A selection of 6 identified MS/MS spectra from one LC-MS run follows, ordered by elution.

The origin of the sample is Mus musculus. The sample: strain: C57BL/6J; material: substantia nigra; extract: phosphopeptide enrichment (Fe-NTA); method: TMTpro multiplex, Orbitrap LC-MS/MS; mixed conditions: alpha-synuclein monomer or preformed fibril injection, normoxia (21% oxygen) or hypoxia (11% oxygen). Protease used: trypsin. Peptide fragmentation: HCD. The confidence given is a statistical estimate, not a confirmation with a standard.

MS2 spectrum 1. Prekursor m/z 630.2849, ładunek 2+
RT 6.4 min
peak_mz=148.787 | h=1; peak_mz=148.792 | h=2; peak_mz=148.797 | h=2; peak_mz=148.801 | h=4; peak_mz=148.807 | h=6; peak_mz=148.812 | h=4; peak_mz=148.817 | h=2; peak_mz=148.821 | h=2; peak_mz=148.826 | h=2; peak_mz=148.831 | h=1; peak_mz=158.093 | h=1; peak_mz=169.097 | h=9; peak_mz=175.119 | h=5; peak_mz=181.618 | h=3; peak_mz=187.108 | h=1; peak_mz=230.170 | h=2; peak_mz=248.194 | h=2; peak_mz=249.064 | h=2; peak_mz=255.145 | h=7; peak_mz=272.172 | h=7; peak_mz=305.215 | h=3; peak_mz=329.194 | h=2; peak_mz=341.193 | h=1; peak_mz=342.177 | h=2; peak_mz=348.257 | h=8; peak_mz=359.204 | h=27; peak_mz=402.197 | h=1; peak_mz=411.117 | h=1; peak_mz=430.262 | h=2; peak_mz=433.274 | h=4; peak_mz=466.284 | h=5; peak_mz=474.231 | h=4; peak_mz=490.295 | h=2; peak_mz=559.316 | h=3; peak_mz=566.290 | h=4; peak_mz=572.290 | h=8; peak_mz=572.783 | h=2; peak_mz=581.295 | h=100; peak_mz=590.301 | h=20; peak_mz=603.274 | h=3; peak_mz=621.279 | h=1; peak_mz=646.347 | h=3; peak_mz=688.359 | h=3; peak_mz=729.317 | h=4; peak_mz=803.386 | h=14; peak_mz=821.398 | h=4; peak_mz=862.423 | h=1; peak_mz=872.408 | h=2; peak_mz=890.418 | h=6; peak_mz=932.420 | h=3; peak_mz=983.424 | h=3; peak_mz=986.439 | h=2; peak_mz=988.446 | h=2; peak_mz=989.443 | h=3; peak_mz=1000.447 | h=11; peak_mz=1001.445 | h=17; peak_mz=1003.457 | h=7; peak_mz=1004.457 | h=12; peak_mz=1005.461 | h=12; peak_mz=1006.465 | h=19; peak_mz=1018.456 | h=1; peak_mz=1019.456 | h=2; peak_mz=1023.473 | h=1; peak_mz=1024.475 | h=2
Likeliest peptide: [TMTpro]-QGS[Phospho]EDSPR [very strong]
Modified residues: a TMTpro tag on the N-terminus and phosphorylation on S3
Calculated monoisotopic mass: 1258.5516 Da
Explained intensity: 49%
Taxon: Mus musculus
Order not shown by the fragments: none
Labelled peaks: y1-NH3 at 158.09; y1 at 175.12; y2-NH3 at 255.15; y2 at 272.17; intact tag at 305.22; y3-H2O at 341.19; y3-NH3 at 342.18; y3 at 359.20; b1 at 433.27; y4 at 474.23; b2 at 490.30; b3-H3PO4 at 559.32; precursor-H3PO4++ at 581.30; y5 at 603.27; precursor-H2O++ at 621.28; b4-H3PO4 at 688.36; y7-H3PO4 at 729.32; b5-H3PO4 at 803.39; b6-H3PO4 at 890.42

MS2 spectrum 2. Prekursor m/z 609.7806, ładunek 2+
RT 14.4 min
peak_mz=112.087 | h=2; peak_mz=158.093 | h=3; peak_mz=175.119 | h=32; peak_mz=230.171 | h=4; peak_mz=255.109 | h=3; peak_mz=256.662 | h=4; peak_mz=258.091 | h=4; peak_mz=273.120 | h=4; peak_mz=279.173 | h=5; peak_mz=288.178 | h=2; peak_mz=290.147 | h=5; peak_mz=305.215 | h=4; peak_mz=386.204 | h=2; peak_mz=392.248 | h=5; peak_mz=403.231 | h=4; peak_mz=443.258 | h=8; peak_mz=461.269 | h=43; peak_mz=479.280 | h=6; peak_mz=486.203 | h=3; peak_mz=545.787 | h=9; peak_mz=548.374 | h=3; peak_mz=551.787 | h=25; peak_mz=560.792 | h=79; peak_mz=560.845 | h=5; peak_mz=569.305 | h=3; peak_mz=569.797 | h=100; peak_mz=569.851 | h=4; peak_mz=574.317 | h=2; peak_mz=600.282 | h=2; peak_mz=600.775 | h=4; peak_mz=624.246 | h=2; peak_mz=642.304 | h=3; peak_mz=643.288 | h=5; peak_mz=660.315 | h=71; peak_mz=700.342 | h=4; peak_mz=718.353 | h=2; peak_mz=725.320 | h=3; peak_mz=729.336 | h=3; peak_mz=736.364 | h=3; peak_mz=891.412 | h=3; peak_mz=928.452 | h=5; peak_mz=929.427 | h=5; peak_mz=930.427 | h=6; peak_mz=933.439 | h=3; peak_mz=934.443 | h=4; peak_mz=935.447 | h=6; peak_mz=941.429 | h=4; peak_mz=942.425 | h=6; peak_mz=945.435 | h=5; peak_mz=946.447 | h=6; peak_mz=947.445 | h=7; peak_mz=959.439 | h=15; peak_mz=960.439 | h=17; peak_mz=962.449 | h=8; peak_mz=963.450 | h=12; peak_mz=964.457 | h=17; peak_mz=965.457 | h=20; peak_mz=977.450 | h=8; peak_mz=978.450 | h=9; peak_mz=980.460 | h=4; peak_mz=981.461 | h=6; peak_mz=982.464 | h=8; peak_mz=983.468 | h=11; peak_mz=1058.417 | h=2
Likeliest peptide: [TMTpro]-SS[Phospho]PC[Carbamidomethyl]LDR [very strong]
Modified residues: a TMTpro tag on the N-terminus, phosphorylation on S2 and carbamidomethylation on C4
Calculated monoisotopic mass: 1217.5436 Da
Explained intensity: 42%
Taxon: Mus musculus
Order not shown by the fragments: P3-C4
Labelled peaks: R-NH3 immonium at 112.09; y1-NH3 at 158.09; y1 at 175.12; int. PC[Carbamidomethyl] at 258.09; y2-NH3 at 273.12; y2 at 290.15; intact tag at 305.22; y3-NH3 at 386.20; b1 at 392.25; y3 at 403.23; b2-H3PO4 at 461.27; int. PC[Carbamidomethyl]LD at 486.20; precursor-H3PO4++ at 560.79; precursor-H2O++ at 600.78; y5-H2O at 642.30; y5-NH3 at 643.29; y5 at 660.32; b4-H3PO4 at 718.35; y6-H3PO4 at 729.34

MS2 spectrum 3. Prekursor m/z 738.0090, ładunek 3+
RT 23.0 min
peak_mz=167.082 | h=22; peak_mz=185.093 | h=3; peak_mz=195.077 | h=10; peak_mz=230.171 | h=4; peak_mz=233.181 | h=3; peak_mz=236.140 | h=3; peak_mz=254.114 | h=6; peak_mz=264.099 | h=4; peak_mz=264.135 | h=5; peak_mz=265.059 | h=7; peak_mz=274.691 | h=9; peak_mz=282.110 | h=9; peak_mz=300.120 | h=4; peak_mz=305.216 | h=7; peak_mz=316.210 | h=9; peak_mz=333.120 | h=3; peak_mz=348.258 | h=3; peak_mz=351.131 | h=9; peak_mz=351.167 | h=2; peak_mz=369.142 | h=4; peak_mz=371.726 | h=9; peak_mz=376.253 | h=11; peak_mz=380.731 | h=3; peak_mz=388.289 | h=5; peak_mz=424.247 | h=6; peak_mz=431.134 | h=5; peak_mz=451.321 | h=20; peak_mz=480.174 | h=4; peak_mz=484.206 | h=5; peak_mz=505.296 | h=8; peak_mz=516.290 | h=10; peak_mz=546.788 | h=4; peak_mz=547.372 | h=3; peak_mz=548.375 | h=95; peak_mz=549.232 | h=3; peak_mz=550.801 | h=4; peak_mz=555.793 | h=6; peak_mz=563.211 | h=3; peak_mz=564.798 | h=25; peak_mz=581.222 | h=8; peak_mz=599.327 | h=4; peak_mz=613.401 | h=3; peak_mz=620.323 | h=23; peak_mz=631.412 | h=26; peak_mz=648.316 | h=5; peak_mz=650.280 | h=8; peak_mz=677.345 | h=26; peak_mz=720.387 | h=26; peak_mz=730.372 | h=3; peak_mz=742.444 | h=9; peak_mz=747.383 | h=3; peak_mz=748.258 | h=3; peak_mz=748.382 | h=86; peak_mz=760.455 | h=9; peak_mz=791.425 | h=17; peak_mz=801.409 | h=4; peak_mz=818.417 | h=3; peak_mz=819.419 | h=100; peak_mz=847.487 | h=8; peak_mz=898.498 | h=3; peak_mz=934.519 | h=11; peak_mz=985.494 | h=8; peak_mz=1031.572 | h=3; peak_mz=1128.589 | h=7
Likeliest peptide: [TMTpro]-AEDGAAPS[Phospho]PSSET[Phospho]PK[TMTpro] [very strong]
Modified residues: a TMTpro tag on the N-terminus, phosphorylation on S8, phosphorylation on T13 and a TMTpro tag on K15
Calculated monoisotopic mass: 2210.9995 Da
Explained intensity: 75%
Taxon: Mus musculus
Order not shown by the fragments: P7-T13
Labelled peaks: int. PS-H2O at 167.08; int. PS at 185.09; int. PS[Phospho] at 265.06; y2++ at 274.69; intact tag at 305.22; y3-H3PO4++ at 316.21; a1 at 348.26; b1 at 376.25; y4-H3PO4++ at 380.73; y5-H3PO4++ at 424.25; y1 at 451.32; b2 at 505.30; y7-H3PO4++ at 516.29; y2 at 548.38; b3 at 620.32; y3-H3PO4 at 631.41; y9-H3PO4++ at 648.32; b4 at 677.35; a5 at 720.39; b5-H2O at 730.37; b5 at 748.38; y4-H3PO4 at 760.46; a6 at 791.43; b6-H2O at 801.41; b6 at 819.42; y5-H3PO4 at 847.49; y6-H3PO4 at 934.52; b8-H3PO4 at 985.49; y7-H3PO4 at 1031.57

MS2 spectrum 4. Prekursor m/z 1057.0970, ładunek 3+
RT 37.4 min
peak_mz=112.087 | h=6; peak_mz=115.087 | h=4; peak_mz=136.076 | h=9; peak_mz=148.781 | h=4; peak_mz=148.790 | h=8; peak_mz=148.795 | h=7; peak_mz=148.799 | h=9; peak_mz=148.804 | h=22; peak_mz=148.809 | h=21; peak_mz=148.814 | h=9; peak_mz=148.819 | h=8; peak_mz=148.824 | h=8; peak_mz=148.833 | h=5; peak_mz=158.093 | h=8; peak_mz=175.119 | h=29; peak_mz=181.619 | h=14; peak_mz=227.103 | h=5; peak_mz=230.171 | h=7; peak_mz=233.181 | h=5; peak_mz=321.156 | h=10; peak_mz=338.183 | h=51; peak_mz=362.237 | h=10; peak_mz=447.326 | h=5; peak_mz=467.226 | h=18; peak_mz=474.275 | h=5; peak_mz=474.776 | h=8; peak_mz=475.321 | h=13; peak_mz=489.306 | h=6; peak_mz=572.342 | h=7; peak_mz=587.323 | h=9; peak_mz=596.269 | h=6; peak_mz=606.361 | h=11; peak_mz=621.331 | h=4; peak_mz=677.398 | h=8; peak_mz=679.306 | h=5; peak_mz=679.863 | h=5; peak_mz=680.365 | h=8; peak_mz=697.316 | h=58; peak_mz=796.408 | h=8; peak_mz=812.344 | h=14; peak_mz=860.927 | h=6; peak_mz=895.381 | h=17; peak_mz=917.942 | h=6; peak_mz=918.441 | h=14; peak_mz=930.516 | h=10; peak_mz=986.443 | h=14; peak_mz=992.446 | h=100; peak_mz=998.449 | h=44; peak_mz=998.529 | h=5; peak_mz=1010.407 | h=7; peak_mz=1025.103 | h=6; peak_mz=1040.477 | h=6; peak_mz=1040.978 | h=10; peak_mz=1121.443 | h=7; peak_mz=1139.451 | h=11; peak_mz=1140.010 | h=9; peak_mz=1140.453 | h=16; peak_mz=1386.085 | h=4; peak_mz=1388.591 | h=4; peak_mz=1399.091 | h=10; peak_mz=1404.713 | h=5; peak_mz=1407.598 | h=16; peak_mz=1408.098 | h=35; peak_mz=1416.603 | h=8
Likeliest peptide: [TMTpro]-GLMAGGRPEGQYS[Phospho]EDEDT[Phospho]DTEEYR [strong]
Modified residues: a TMTpro tag on the N-terminus, phosphorylation on S13 and phosphorylation on T18
Calculated monoisotopic mass: 3168.2593 Da
Explained intensity: 40%
Taxon: Mus musculus
Order not shown by the fragments: G5-R7, P8-E9, G10-Q11, Y12-T18
Labelled peaks: R-NH3 immonium at 112.09; Y immonium at 136.08; y1-NH3 at 158.09; y1 at 175.12; y2-NH3 at 321.16; y2 at 338.18; b1 at 362.24; a2 at 447.33; y3 at 467.23; b7++ at 474.28; b2 at 475.32; b9++ at 587.32; y4 at 596.27; b3 at 606.36; b4 at 677.40; y5-H2O at 679.31; b11++ at 679.86; y5 at 697.32; y6 at 812.34; y7-H3PO4 at 895.38; b15-H3PO4++ at 917.94; b7-NH3 at 930.52; y8-H3PO4 at 1010.41; y9-H3PO4 at 1139.45

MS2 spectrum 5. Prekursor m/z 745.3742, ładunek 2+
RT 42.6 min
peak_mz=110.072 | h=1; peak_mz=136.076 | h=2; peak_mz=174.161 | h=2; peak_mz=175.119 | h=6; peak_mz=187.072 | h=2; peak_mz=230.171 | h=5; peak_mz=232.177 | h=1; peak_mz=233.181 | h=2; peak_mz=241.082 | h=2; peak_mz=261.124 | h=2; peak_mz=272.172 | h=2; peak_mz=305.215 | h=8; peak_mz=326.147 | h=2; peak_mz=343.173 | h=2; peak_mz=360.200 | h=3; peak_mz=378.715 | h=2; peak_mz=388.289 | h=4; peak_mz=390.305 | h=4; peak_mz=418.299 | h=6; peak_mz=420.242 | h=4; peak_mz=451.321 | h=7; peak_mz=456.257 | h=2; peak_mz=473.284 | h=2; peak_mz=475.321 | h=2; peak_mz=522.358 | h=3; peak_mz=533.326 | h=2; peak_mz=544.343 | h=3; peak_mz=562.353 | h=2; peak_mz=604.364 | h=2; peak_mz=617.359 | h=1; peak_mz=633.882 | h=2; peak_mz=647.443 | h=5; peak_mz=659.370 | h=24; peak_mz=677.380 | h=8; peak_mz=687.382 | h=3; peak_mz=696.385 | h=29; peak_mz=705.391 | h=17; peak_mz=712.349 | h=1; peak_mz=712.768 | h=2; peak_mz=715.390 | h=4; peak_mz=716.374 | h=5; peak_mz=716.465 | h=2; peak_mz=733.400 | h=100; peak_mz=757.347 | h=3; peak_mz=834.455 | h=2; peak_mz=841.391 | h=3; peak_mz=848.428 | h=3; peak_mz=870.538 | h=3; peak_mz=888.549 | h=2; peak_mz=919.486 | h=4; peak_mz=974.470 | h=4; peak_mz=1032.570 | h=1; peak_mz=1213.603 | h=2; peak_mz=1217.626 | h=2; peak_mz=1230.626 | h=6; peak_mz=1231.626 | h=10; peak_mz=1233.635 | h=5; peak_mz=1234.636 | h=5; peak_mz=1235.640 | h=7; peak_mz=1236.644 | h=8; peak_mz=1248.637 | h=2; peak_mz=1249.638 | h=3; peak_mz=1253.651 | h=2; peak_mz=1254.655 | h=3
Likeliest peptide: [TMTpro]-IGS[Phospho]DPYLGQR [very strong]
Modified residues: a TMTpro tag on the N-terminus and phosphorylation on S3
Calculated monoisotopic mass: 1488.7298 Da
Explained intensity: 59%
Taxon: Mus musculus
Order not shown by the fragments: P5-Y6, G8-Q9
Labelled peaks: Y immonium at 136.08; y1 at 175.12; int. PY at 261.12; intact tag at 305.22; y3-NH3 at 343.17; y3 at 360.20; a1 at 390.31; b1 at 418.30; y4-NH3 at 456.26; y4 at 473.28; b2 at 475.32; b3-H3PO4 at 544.34; b4-H3PO4 at 659.37; precursor-H3PO4++ at 696.39; y6-NH3 at 716.37; y6 at 733.40; b4 at 757.35; y7 at 848.43; b6-H3PO4 at 919.49; y9-H3PO4 at 974.47; b7-H3PO4 at 1032.57

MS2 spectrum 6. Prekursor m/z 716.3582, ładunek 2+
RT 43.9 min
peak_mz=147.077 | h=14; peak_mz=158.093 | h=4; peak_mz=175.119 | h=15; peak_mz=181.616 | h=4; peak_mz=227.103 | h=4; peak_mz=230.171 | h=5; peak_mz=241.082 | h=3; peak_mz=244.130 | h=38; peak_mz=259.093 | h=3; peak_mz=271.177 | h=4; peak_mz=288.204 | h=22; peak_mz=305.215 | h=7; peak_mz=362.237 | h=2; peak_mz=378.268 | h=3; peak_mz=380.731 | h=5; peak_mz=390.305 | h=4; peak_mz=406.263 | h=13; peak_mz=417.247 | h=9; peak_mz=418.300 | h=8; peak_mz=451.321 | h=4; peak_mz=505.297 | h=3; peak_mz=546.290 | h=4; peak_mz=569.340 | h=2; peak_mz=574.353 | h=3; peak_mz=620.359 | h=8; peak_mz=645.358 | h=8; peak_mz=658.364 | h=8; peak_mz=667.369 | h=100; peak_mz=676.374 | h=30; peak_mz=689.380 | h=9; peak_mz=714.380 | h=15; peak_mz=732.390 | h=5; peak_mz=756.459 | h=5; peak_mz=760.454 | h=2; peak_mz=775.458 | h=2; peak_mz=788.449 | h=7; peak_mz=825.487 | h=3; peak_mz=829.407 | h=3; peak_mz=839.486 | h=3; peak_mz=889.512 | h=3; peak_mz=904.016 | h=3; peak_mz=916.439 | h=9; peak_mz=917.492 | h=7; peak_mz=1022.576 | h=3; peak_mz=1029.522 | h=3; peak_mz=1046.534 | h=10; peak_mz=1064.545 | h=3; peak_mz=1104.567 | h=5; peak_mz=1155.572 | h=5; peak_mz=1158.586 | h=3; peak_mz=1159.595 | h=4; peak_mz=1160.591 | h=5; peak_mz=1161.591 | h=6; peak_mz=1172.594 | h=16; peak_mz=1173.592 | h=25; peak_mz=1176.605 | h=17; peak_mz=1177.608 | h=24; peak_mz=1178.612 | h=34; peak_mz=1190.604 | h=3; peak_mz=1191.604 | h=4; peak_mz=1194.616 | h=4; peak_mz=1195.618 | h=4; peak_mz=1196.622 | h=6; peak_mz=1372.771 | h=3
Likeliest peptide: [TMTpro]-LSDS[Phospho]VEELR [very strong]
Modified residues: a TMTpro tag on the N-terminus and phosphorylation on S4
Calculated monoisotopic mass: 1430.6979 Da
Explained intensity: 43%
Taxon: Mus musculus
Order not shown by the fragments: S2-D3
Labelled peaks: y1-NH3 at 158.09; y1 at 175.12; int. EE-H2O at 241.08; int. EE at 259.09; y2-NH3 at 271.18; y2 at 288.20; intact tag at 305.22; a1 at 390.31; y3 at 417.25; b1 at 418.30; y4 at 546.29; b3 at 620.36; y5 at 645.36; precursor-H3PO4++ at 667.37; b4-H3PO4 at 689.38; y6-H3PO4 at 714.38; b5-H3PO4 at 788.45; y7-H3PO4 at 829.41; y8-H3PO4 at 916.44; b6-H3PO4 at 917.49; b7-H3PO4 at 1046.53